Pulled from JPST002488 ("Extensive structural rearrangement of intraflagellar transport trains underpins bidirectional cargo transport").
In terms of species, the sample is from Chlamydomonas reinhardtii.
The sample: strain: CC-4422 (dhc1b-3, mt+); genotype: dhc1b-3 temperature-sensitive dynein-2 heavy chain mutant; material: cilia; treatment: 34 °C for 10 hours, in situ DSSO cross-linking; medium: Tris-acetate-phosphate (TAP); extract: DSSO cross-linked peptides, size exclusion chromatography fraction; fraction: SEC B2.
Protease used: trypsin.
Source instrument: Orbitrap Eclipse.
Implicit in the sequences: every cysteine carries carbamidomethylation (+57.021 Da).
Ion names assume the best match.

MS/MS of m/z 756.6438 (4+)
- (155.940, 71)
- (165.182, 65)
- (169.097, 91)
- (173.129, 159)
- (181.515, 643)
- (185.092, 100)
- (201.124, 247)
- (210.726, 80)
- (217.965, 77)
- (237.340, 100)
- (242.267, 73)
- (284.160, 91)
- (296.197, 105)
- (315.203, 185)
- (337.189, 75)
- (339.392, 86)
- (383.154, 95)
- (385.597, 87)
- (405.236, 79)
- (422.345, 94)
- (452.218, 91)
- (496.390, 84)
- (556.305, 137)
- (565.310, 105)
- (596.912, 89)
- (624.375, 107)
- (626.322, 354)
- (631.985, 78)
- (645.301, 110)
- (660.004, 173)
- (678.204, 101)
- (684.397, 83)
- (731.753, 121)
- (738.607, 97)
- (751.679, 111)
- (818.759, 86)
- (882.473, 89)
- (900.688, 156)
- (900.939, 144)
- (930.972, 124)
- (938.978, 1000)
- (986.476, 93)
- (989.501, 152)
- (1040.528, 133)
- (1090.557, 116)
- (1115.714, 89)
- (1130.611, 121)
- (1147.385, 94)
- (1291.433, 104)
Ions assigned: 315.203 (y3), 938.978 (y17^2+), 626.322 (y17^3+), 989.501 (y18^2+), 660.004 (y18^3+), 1090.557 (y20^2+), 201.124 (b2), 296.197 (b3-H2O), 173.129 (a2)
Assignment: VTLSATGTITTTPATVDDCNKIVTFTPAK - toss-up